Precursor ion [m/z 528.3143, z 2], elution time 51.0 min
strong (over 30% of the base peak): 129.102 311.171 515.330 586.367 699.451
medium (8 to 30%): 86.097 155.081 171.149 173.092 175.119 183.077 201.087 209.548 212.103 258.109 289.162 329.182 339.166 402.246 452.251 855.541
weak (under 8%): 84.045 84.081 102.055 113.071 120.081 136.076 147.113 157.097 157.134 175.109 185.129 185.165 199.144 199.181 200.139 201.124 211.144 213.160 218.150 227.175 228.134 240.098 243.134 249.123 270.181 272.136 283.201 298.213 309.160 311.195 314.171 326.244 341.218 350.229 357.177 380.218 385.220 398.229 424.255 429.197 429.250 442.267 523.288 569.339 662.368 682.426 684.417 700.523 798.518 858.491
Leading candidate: EAGVLALLNR
Match probability: 0.99
Also possible: none close
Share of listed intensity explained: 76%
Bonds covered: 8 of 9
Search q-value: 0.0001
Measured neutral mass: 1054.614 Da
Order not shown by the fragments: E1-A2
Assignments:
84.05: Imm-E-H2O
86.10: Imm-L/I
102.06: a1
129.10: int GV-CO
157.10: int GV
157.13: int LA-CO
173.09: a2
175.12: y1
183.08: b2-H2O
185.13: int LA
185.17: int VL-CO
199.18: int LL-CO
200.14: int LN-CO
201.09: b2
213.16: int VL
227.18: int LL
228.13: int LN
240.10: b3-H2O
258.11: b3
270.18: int GVL
272.14: y2-NH3
289.16: y2
298.21: int LAL
329.18: a4
339.17: b4-H2O
341.22: int LLN
350.23: y6(2+)
357.18: b4
385.22: y3-NH3
402.25: y3
452.25: b5-H2O
515.33: y4
523.29: b6-H2O
569.34: y5-NH3
586.37: y5
682.43: y6-NH3
699.45: y6
798.52: y7
855.54: y8

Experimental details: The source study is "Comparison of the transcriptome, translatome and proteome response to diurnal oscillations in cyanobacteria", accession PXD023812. The sample was sourced from Synechocystis sp. PCC 6803 substr. GT-I. The sample: strain: PCC 6803 substrain GT-I; material: cells; medium: BG-11; setting: turbidostat photobioreactor, artificial day-night light regime, 7% CO2. The digest was prepared with trypsin. MS2 spectra: HCD, acquired on Q Exactive HF.